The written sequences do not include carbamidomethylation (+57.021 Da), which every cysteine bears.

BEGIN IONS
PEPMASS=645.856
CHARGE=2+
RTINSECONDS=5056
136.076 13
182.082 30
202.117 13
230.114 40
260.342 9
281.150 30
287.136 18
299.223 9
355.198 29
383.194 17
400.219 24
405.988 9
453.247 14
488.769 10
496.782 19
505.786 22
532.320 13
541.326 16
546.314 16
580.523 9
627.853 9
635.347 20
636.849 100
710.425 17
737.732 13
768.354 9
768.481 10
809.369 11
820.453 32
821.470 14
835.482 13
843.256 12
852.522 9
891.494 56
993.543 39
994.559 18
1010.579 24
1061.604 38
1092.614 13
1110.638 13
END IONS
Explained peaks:
| m/z | ion |
|---|---|
| 182.082 | y1 |
| 281.150 | y2 |
| 635.347 | y6 |
| 820.453 | y8 |
| 891.494 | y9 |
| 1061.604 | y11 |
| 230.114 | b2 |
| 287.136 | b3 |
| 400.219 | b4 |
| 505.786 | b11^2 |
| 383.194 | b4-NH3 |
| 453.247 | b5-H2O |
| 993.543 | b11-NH3 |
| 496.782 | b11-H2O^2 |
| 1092.614 | b12-NH3 |
| 546.314 | b12-H2O^2 |
| 202.117 | a2 |
| 636.849 | precursor-H2O^2 |
| 355.198 | PVSA internal |
| 136.076 | imm Y |
Sequence: QTGIAGKPVSAVY 99%
Calculated mass: 1289.6980 Da
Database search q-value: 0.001
Source protein: Succinate--CoA ligase [ADP-forming] subunit beta, mitochondrial (LSC2, P53312)
Residues: 122-134
Measured neutral mass: 1289.697 Da
Termini: one end was not made by the enzyme

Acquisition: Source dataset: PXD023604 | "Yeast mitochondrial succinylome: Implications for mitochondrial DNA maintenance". The sample comes from Saccharomyces cerevisiae. Enzymatic digestion was performed using trypsin. Instrument: LTQ Orbitrap Elite, HCD.